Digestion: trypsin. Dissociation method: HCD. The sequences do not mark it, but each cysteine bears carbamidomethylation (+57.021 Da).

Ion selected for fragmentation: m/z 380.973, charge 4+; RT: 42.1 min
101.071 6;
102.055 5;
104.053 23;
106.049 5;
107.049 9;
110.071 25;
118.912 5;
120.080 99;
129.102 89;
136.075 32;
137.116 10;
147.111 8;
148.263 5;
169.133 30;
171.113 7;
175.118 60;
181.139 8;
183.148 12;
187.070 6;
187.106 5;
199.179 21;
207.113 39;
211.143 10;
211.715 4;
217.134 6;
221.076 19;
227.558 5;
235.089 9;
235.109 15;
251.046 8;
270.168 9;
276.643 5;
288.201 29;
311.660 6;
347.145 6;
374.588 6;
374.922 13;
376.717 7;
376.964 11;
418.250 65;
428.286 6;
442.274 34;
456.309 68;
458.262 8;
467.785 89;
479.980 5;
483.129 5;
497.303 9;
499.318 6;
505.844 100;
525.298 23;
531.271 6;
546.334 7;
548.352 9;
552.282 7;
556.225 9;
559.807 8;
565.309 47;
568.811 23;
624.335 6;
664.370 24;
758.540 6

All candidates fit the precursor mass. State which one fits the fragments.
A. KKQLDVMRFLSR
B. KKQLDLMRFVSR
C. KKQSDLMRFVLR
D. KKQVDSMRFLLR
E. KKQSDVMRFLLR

Best fit: E
The number of matched b and y ions is 3 for A, 3 for B, 6 for C, 6 for D and 8 for E.

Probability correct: 99%
Peak identities: {"120.080": "immonium F", "467.785": "y7++", "129.102": "b2++", "418.250": "y6++", "175.118": "y1", "288.201": "y2", "525.298": "y8++", "104.053": "immonium M", "568.811": "y9++", "376.964": "precursor-NH3++++ isotope", "548.352": "y4", "559.807": "y9-H2O++", "552.282": "b9-NH3++", "376.717": "precursor-NH3++++", "101.071": "immonium Q", "624.335": "y10-NH3++"}